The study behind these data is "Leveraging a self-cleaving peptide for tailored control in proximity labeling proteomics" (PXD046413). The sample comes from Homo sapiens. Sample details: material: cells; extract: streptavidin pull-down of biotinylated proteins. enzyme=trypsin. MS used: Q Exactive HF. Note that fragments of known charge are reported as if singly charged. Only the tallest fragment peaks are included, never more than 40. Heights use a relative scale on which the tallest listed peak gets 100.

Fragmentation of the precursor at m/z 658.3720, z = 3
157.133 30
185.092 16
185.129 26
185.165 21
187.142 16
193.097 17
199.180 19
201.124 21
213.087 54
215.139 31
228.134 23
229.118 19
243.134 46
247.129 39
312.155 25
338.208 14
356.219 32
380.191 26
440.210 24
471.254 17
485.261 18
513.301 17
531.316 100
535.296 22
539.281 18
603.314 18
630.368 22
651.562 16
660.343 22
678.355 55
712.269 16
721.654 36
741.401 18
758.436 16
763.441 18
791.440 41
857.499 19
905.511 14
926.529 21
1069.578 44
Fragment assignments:
y5 531.316
y7 +QV 758.436
y8 +V 857.499
y10 +PD 1069.578
y10++ 535.296
b3 +EHL 380.191
b6 +LQG 678.355
b7 +L 791.440
y5-H2O 513.301
y7-NH3 741.401
b5-H2O 603.314
b6-H2O 660.343
a7 763.441
PDV internal 312.155
PDVQ internal 440.210
PDVQV internal 539.281
Top hit: EHLLQGLLPDVQVPTSVK
Assignment confidence: probable
Mods: none | Elemental formula: C89H149N23O27 | Intensity explained: 45% | Backbone bonds with an ion: 7 of 17 | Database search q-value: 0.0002 | From protein: Structural maintenance of chromosomes flexible hinge domain-containing protein 1 (SMCHD1, A6NHR9) | Measured neutral mass: 1972.094 Da | Stretches of unproven order: E1-L3, L4-G6, P9-D10, Q12-V13, P14-K18